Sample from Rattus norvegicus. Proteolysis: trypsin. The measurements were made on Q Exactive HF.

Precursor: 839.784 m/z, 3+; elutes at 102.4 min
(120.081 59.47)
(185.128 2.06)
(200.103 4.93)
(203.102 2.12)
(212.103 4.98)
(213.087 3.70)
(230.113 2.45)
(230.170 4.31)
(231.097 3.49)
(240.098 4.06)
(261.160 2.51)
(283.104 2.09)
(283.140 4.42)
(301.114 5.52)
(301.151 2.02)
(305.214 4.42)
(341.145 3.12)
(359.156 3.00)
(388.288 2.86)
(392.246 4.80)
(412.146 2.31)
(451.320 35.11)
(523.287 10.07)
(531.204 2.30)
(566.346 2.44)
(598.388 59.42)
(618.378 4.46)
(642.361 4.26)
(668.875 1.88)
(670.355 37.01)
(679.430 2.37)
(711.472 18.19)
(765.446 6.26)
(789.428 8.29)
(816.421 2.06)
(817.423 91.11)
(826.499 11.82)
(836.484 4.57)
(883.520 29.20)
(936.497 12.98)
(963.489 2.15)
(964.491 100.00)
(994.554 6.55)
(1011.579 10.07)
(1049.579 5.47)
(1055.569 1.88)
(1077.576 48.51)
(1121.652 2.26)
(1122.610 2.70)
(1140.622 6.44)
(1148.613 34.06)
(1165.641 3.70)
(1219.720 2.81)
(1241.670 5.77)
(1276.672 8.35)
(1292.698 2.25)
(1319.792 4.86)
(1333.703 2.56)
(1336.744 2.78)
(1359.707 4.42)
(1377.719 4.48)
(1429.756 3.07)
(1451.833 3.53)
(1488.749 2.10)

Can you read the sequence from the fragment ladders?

The precursor m/z of 839.784 at charge 3+ translates to a neutral mass of 2516.330 Da.

y series read C-terminus first; origin at water plus a proton (19.018):
y1 451.320: +432.302 = K(+304.21)
y2 598.388: +147.068 = F
y3 711.472: +113.084 = L/I
y4 826.499: +115.027 = D
y5 883.520: +57.021 = G
y6 1011.579: +128.059 = Q
y7 1140.622: +129.043 = E
y8 1241.670: +101.048 = T
From the last y ion to the intact peptide (MH+): 1275.67 = a gap that this step does not resolve

Take a proton (1.007) as the start and read the b series from the N-terminus:
b1 392.246: +391.239 = S with the terminal +304.21
b2 523.287: +131.041 = M
b3 670.355: +147.068 = F
b4 817.423: +147.068 = F
b5 964.491: +147.068 = F
b6 1077.576: +113.085 = L/I
b7 1148.613: +71.037 = A
b8 1276.672: +128.059 = Q
b9 1377.719: +101.047 = T

Answer: the peptide is [TMTpro]-SMFFFLAQTEQGDIFK[TMTpro], with calculated mass 2516.327 Da. The steps do not tell L from I, so the letters chosen there are not shown by the ladders.

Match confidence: firm, 99%
Assigned peaks: 451.320: y1; 598.388: y2; 711.472: y3; 826.499: y4; 883.520: y5; 1011.579: y6; 1140.622: y7; 1241.670: y8; 392.246: b1; 523.287: b2; 670.355: b3; 817.423: b4; 964.491: b5; 1077.576: b6; 1148.613: b7; 1276.672: b8; 1377.719: b9; 994.554: y6-NH3; 1122.610: y7-H2O; 1359.707: b9-H2O; 1488.749: b10-H2O; 642.361: a3; 789.428: a4; 936.497: a5; 1049.579: a6; 185.128: int LA; 200.103: int AQ; 203.102: int TE-CO; 212.103: int QT-H2O; 213.087: int TE-H2O; 230.113: int QT; 231.097: int TE; 261.160: int FL; 283.140: int AQT-H2O; 301.114: int QGD; 301.151: int AQT; 341.145: int QTE-H2O; 359.156: int QTE; 120.081: immonium F; 305.214: tag ion